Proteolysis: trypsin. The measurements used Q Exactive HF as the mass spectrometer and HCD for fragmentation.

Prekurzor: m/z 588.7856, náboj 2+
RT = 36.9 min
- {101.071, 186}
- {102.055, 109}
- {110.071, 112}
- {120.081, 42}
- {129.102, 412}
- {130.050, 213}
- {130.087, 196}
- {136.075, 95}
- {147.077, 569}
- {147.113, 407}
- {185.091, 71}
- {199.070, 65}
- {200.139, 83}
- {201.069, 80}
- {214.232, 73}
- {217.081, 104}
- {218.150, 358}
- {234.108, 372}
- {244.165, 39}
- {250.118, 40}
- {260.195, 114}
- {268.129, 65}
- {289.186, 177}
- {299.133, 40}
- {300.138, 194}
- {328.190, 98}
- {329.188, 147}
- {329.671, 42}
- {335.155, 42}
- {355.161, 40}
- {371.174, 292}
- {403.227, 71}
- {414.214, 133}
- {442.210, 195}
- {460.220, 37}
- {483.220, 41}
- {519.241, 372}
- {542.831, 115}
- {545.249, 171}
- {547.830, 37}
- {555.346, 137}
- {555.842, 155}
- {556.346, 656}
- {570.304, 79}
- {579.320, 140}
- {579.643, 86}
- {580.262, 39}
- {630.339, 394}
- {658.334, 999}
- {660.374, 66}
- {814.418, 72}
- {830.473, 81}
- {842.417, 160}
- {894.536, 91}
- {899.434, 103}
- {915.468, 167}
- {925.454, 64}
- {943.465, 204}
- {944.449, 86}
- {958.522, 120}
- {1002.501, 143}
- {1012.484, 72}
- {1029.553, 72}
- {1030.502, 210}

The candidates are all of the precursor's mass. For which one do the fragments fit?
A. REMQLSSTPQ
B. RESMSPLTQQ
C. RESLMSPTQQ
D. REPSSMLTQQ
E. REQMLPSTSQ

REQMLPSTSQ (E). How many b and y ions match? 6 for A, 2 for B, 2 for C, 2 for D and 11 for E.

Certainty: 90%
Fragment ions: 658.334 b5, 147.077 y1, 630.339 a5, 234.108 y2, 519.241 y5, 130.050 y1-NH3, 1030.502 b9, 943.465 b8, 101.071 imm(Q), 545.249 b4, 915.468 a8, 842.417 b7, 1002.501 a9, 414.214 b3, 102.055 imm(E), 217.081 y2-NH3, 1012.484 b9-H2O, 925.454 b8-H2O, 329.671 b5 2+, 335.155 y3